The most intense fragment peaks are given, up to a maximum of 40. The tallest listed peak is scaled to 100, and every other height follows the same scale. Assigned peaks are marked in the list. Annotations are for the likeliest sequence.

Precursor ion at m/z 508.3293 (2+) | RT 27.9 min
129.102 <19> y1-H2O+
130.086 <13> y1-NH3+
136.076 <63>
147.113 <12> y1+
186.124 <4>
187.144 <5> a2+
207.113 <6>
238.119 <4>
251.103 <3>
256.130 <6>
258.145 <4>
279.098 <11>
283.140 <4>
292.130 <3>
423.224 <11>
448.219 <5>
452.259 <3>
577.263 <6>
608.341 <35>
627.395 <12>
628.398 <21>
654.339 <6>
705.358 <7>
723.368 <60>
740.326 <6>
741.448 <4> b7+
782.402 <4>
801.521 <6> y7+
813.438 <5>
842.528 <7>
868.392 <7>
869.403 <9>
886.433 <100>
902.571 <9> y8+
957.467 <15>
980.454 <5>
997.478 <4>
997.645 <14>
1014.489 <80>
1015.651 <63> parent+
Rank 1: LTDKAIVKK
ID confidence: highly likely
Other contenders: none
Modified residues: none; Precursor error: +0.3 ppm; Bond coverage: 4 of 8; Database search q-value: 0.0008; Protein's organism: Homo sapiens
Probable second peptide in the scan: GAYDGKFEK, charge 2, m/z 507.75; its peaks: 292.130 b3+, 423.224 y3+, 608.341 y5+, 723.368 y6+, 886.433 y7+, 957.467 y8+

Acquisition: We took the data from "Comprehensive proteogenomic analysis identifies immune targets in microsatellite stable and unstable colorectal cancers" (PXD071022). Sampled organism(s): Homo sapiens. Experimental condition: material: primary tumor tissue (colon); clinical group: colorectal adenocarcinoma; extract: HLA class I peptides (W6/32 immunoprecipitation). The peptides were measured without protease digestion. Instrument = Orbitrap Ascend.